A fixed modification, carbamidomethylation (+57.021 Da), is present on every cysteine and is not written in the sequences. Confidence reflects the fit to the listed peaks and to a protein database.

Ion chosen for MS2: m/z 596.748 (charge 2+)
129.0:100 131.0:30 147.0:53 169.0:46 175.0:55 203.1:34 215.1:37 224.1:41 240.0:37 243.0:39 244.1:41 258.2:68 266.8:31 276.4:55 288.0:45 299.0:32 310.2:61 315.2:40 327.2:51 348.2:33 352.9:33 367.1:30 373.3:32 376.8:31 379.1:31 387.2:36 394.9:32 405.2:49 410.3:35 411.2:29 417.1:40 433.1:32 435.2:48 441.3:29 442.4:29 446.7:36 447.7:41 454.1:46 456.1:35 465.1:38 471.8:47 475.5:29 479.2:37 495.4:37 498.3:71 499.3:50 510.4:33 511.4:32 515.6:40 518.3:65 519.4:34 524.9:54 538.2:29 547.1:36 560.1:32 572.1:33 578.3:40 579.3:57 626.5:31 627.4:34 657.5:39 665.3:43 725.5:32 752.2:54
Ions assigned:
mz,ion
147.0,y(1)
175.0,a(2)
203.1,b(2)
405.2,y(3)
441.3,b(4)
518.3,y(4)
665.3,y(5)
752.2,y(6)
What it could be:
1) SDS[+79.9663]ASFLEEK, 0.85
2) S[+79.9663]DSASFLEEK, 0.10
The doubt is over which residue is modified.
Mods: phosphorylation on S3 | Theoretical neutral mass: 1191.4697 Da | Residues whose order the peaks leave open: S1-D2, S3-A4

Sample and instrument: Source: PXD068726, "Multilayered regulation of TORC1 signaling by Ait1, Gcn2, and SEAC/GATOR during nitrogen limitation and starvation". The sample is from Saccharomyces cerevisiae. The enzyme used for digestion was trypsin. Source instrument: Orbitrap Fusion Lumos. Fragments were measured at unit resolution, so match them within 0.5 m/z.